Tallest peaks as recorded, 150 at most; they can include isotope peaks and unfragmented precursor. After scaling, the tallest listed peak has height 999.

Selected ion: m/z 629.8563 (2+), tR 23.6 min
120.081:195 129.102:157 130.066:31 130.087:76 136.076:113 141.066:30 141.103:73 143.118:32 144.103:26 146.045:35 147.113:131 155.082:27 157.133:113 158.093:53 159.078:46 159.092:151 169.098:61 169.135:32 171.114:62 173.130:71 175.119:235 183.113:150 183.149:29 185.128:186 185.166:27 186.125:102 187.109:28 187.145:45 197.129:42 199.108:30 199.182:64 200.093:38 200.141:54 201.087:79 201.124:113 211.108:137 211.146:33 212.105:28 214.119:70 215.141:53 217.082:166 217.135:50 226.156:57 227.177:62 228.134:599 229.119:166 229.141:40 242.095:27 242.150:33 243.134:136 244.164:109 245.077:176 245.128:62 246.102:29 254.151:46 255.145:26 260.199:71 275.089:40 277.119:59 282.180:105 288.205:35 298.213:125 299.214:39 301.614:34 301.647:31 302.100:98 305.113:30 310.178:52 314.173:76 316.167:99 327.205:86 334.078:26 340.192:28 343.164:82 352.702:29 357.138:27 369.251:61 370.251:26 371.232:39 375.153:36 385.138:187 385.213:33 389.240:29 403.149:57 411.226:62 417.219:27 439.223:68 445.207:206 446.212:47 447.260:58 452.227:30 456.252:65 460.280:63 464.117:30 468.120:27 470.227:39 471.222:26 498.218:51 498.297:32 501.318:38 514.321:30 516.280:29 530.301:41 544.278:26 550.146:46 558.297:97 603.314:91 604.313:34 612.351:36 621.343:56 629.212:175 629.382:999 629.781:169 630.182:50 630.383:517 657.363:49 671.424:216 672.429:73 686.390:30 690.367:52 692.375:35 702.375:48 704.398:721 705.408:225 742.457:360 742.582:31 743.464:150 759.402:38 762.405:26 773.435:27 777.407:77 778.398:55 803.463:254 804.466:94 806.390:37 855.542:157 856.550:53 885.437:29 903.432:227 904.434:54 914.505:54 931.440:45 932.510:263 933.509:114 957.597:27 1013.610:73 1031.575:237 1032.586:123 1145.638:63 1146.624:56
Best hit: INVEVPFAELK
P(correct): 99%
Modifications: none
Chemical formula: C59H95N13O17
Calculated mass: 1257.6969 Da
Explained intensity: 32%
Fragment annotation: 704.398 is y6, 228.134 is b2, 932.510 is y8, 803.463 is y7, 1031.575 is y9, 445.207 is int(PFAE), 120.081 is imm F, 129.102 is y1-18, 211.108 is b2-17, 147.113 is y1, 1032.586 is y9 M+1, 933.509 is y8 M+1, 316.167 is int(PFA), 558.297 is int(PFAEL), 804.466 is y7 M+1, 327.205 is b3, 343.164 is int(NVE), 130.087 is y1-17, 314.173 is int(AEL), 260.199 is y2, 439.223 is b4-17, 456.252 is b4, 1145.638 is y10, 460.280 is y4, 621.343 is p-17^2, 914.505 is y8-18, 200.141 is a2, 310.178 is b3-17, 446.212 is int(PFAE) M+1, 371.232 is y3-18, 686.390 is y6-18, 389.240 is y3, 352.702 is y6^2

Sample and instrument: The proteins underwent trypsin digestion. Precursors were fragmented using HCD; instrument: Q Exactive HF.